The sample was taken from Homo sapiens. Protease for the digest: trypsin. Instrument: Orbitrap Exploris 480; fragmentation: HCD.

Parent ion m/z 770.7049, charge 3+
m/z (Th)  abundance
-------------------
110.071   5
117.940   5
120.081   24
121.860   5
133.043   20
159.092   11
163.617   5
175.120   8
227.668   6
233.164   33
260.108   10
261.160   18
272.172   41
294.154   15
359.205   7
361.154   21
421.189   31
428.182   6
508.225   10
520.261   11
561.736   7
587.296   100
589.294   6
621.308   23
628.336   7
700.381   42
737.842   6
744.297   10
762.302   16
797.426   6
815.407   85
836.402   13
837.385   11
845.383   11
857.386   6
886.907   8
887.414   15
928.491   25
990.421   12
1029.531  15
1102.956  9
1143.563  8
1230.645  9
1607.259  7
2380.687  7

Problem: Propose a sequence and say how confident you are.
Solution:
1) FIC[Carbamidomethyl]VTPTTC[Carbamidomethyl]SNTIDLPMSPR [0.99]

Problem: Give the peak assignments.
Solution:
imm. F: 120.081
imm. C(cam): 133.043
y1: 175.120
a2: 233.164
int(C[Carbamidomethyl]V): 260.108
b2: 261.160
y2: 272.172
y5++: 294.154
y3: 359.205
int(C[Carbamidomethyl]VT): 361.154
b3: 421.189
b4: 520.261
y5: 587.296
b5: 621.308
y6: 700.381
y13-NH3++: 737.842
y7: 815.407
y15-H2O++: 836.402
y16-H2O++: 886.907
y16-NH3++: 887.414
y8: 928.491
y9: 1029.531
y10: 1143.563

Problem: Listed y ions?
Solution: y1, y2, y3, y5, y6, y7, y8, y9 and y10.

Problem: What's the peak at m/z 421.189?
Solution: m/z 421.189 = b3; the first 3 residues (FIC), charge 1+.